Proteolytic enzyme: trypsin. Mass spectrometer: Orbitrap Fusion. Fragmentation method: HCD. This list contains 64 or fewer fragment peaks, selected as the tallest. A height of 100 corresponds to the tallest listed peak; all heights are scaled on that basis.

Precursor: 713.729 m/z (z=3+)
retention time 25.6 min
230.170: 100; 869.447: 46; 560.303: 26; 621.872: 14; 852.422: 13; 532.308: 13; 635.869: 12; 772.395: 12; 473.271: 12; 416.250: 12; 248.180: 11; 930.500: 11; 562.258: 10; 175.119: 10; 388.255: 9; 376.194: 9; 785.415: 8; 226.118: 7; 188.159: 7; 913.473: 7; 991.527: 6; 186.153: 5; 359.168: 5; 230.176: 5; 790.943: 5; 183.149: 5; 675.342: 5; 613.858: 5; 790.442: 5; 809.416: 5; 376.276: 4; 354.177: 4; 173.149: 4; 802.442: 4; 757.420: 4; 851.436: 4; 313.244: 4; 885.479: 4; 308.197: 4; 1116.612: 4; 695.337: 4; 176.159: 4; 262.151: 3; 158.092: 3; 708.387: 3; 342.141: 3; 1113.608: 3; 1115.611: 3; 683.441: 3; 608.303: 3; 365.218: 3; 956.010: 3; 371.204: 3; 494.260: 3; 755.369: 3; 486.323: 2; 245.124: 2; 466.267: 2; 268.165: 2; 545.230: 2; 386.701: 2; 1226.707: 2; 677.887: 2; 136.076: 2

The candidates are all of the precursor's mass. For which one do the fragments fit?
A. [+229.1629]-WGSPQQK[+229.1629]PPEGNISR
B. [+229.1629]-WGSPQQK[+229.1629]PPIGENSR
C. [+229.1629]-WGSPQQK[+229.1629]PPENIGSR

Option B.

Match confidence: firm, 99%
Labelled peaks: y1-NH3 = 158.09, y1 = 175.12, PQ internal = 226.12, cleaved tag = 230.17, y2-NH3 = 245.12, y2 = 262.15, PIG internal = 268.17, PPI internal = 308.20, PQQ internal = 354.18, y3-NH3 = 359.17, PPIG internal = 365.22, y3 = 376.19, y7++ = 386.70, a1 = 388.26, b1 = 416.25, b2 = 473.27, QK[+229.1629] internal = 486.32, PPIGE internal = 494.26, a3 = 532.31, y5-NH3 = 545.23, b3 = 560.30, y5 = 562.26, PPIGEN internal = 608.30, y9++ = 613.86, b7++ = 635.87, y6 = 675.34, y10++ = 677.89, y7-NH3 = 755.37, a5 = 757.42, y7 = 772.40, b5 = 785.42, y12++ = 790.44, y12++ isotope = 790.94, y8-H2O = 851.44, y8-NH3 = 852.42, y8 = 869.45, a6 = 885.48, b6 = 913.47, y9 = 1226.71